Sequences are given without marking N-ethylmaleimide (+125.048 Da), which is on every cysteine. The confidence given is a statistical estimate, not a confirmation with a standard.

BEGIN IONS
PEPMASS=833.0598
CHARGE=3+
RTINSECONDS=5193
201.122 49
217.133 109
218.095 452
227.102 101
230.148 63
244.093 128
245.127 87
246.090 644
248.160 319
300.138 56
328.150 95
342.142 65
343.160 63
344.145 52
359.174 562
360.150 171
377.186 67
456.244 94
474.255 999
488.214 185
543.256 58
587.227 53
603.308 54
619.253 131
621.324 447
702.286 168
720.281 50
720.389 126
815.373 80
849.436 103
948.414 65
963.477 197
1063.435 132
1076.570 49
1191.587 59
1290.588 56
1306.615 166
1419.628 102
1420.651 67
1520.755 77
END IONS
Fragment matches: internal PF-CO 217.133, a2 218.095, internal PE 227.102, y2-H2O 230.148, internal DQ 244.093, internal PF 245.127, b2 246.090, y2 248.160, internal PET 328.150, internal DLN 343.160, internal IDD 344.145, b3 359.174, y4-H2O 456.244, y4 474.255, internal PFDQ 488.214, internal PFDQM 619.253, y5 621.324, y6 720.389, y7 849.436, y8 963.477, y9 1076.570, y10 1191.587, y11 1306.615, y13 1520.755
Peptide: NMIPFDQMTIDDLNEVFPETK 99%
Modifications: none
Molecular formula: C110H169N25O37S2
Calculated monoisotopic mass: 2496.1553 Da
Bond coverage: 12 of 20
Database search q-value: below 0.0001
Taxon: Rattus norvegicus
Order not shown by the fragments: N1-M2, P4-M8, T9-I10, P18-E19, T20-K21

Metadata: organism=Rattus norvegicus. The protein sample was treated with trypsin for digestion. The mass spectrometer was Q Exactive HF.